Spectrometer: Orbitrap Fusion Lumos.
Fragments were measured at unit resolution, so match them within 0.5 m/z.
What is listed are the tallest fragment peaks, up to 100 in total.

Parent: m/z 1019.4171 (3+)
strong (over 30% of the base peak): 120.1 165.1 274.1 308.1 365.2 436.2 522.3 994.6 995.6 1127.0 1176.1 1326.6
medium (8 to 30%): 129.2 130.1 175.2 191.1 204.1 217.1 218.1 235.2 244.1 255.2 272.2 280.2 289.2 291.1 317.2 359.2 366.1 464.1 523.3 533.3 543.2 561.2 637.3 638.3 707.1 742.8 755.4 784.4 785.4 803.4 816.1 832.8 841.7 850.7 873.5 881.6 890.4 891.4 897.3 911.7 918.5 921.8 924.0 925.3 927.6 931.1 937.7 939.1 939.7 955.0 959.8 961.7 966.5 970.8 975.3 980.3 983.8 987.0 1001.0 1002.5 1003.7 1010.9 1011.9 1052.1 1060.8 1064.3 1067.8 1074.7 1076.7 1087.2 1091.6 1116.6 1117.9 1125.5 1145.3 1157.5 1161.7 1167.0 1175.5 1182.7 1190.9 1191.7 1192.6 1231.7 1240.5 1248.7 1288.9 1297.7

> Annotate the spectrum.
mz,ion
175.2,y1
272.2,y2
359.2,y3
522.3,y4
637.3,y5
784.4,y6
994.6,y8
881.6,y14²⁺
939.1,y15²⁺
1003.7,y16²⁺
1175.5,y19²⁺
1240.5,y20²⁺
308.1,b2
365.2,b3
464.1,b4
255.2,y2-NH3
561.2,b5-NH3
436.2,a4
1161.7,b20-H3PO4²⁺ or y9
987.0,precursor-H3PO4³⁺
120.1,immonium F
366.1,b3+i
523.3,y4+i
995.6,y8+i

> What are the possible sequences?
FC(cam)GVNETENEDNTNRDS(ph)PIFDYSPR
Estimated confidence: probable
Alternative assignments: none found